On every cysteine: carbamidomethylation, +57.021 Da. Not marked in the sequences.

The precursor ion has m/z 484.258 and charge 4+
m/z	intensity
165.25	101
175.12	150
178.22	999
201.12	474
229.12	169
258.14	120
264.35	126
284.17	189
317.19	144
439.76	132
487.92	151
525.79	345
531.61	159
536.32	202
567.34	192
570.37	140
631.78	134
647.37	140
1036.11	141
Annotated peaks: 175.12 is y1 | 317.19 is y3 | 567.34 is y5 | 284.17 is y5++ | 439.76 is y8++ | 525.79 is y10++ | 531.61 is y14+++ | 229.12 is b2 | 201.12 is a2
Proposed peptides:
#1 LDIGNEK(gg)GDTPLHIAAR (fairly high, 90%)
Bond coverage: 7 of 16
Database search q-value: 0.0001
Source protein: Ankyrin repeat domain-containing protein 27 (ANKRD27, Q96NW4)
Protein positions: 558-574
Measured neutral mass: 1933.003 Da
Residues whose order the peaks leave open: L1-D2, G4-K7, G8-D9, T10-L12, H13-I14

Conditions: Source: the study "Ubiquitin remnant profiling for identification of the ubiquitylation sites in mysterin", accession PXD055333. The sample was sourced from Homo sapiens. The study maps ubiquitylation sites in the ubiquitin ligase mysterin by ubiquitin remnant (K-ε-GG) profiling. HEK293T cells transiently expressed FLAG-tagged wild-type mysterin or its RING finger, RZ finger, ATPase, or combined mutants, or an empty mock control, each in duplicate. The sample: strain: HEK293T; material: cells; genotype: mysterin RING finger and RZ finger mutant (H4014N/H4509A) overexpression; extract: K-ε-GG ubiquitin remnant peptide enrichment. Peptides were generated by digestion with trypsin. The measurements used Orbitrap Fusion Lumos as the mass spectrometer and HCD for fragmentation.